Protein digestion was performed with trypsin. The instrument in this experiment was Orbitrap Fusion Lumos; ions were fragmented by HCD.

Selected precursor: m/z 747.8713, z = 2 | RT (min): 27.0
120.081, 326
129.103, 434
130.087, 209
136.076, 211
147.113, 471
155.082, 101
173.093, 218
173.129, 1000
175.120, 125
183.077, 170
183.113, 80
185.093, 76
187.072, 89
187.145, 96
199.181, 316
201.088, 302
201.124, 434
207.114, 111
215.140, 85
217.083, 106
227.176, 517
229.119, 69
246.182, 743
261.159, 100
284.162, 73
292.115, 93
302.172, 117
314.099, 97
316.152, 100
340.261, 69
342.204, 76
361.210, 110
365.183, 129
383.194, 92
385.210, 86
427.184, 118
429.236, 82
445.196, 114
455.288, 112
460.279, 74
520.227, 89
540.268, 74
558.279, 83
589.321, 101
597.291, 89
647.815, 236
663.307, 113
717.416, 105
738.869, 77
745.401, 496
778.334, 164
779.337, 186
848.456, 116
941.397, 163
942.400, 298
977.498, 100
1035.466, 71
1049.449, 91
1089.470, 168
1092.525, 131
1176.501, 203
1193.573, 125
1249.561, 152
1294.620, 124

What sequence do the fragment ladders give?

The precursor appears at m/z 747.8713 with charge 2+; its neutral mass is 1493.728 Da.

y ladder, read from the C-terminal end, beginning with water plus a proton (19.018):
y1 147.113: +128.095 = K
y2 246.182: +99.069 = V
y3 361.210: +115.028 = D
y4 460.279: +99.069 = V
y5 589.321: +129.042 = E
y6 717.416: +128.095 = K
y7 848.456: +131.040 = M
y8 977.498: +129.042 = E
y9 1092.525: +115.027 = D
y10 1193.573: +101.048 = T
y11 1294.620: +101.047 = T
Remainder from the last y ion to MH+: 200.12 = tentatively L/I + S, or T + V, order unknown

Series: b; read from: N-terminus; start: a proton (1.007):
b2 201.124: +200.117 = tentatively L/I + S, or T + V, order unknown
b3 302.172: +101.048 = T
b? 778.334: +476.162 = residues left unassigned
b? 1035.466: +257.132 = tentatively A + W, or E + K, or R + T, order unknown
b? 1249.561: +214.095 = tentatively D + V, order unknown
Gap from the last b ion to MH+ - H2O: 227.16 = tentatively K + V, order unknown

From these steps alone: [200.117 Da]TTDEMKEVDVK.

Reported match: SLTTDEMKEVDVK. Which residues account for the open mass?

- SL: calculated 200.116, observed 200.117
The peptide's calculated mass is 1493.728 Da.

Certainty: confident, 99%
Assigned peaks:
- 147.113: y1
- 246.182: y2
- 361.210: y3
- 460.279: y4
- 589.321: y5
- 717.416: y6
- 848.456: y7
- 977.498: y8
- 1092.525: y9
- 1193.573: y10
- 597.291: y10^2
- 1294.620: y11
- 647.815: y11^2
- 201.124: b2
- 302.172: b3
- 778.334: b7
- 1035.466: b9
- 1249.561: b11
- 129.103: y1-H2O
- 130.087: y1-NH3
- 183.113: b2-H2O
- 284.162: b3-H2O
- 385.210: b4-H2O
- 173.129: a2
- 738.869: p-H2O^2
- 187.145: LT-CO internal
- 215.140: LT internal
- 217.083: TD internal
- 229.119: EV internal